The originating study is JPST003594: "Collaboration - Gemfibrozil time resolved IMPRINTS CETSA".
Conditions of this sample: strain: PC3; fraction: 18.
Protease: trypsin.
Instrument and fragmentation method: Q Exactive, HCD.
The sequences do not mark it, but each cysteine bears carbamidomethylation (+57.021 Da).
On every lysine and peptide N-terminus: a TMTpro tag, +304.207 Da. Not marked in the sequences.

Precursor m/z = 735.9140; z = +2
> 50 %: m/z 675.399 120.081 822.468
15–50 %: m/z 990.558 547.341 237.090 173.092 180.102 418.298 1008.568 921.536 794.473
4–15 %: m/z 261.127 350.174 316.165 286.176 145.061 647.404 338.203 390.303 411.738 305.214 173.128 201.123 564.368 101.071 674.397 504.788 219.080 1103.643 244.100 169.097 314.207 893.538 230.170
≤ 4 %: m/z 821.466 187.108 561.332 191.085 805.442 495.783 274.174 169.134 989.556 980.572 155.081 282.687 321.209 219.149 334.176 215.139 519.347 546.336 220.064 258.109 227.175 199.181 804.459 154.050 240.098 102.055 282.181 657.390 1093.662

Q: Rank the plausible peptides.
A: LEQFVSILM[+15.9949]A [confident]

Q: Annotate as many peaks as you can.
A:
m/z 237.090: y2
m/z 350.174: y3
m/z 418.298: b1
m/z 547.341: b2
m/z 675.399: b3
m/z 822.468: b4
m/z 921.536: b5
m/z 1008.568: b6
m/z 173.092: y2-CH4SO
m/z 219.080: y2-H2O
m/z 286.176: y3-CH4SO
m/z 657.390: b3-H2O
m/z 804.459: b4-H2O
m/z 805.442: b4-NH3
m/z 990.558: b6-H2O
m/z 1103.643: b7-H2O
m/z 390.303: a1
m/z 519.347: a2
m/z 647.404: a3
m/z 794.473: a4
m/z 893.538: a5
m/z 980.572: a6
m/z 169.097: internal-VS-H2O
m/z 173.128: internal-SI-CO
m/z 187.108: internal-VS
m/z 199.181: internal-IL-CO
m/z 201.123: internal-SI
m/z 227.175: internal-IL
m/z 240.098: internal-EQ-H2O
m/z 258.109: internal-EQ
m/z 261.127: internal-LM[+15.9949]
m/z 314.207: internal-SIL
m/z 316.165: internal-FVS-H2O
m/z 334.176: internal-FVS
m/z 101.071: immonium Q
m/z 102.055: immonium E
m/z 120.081: immonium F
m/z 305.214: cleaved tag

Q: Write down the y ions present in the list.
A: y2 and y3.

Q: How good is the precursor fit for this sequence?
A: Theoretical m/z 735.9135; mass error +0.7 ppm.

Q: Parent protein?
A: Purine nucleoside phosphorylase (PNP, P00491), residues 271 to 280.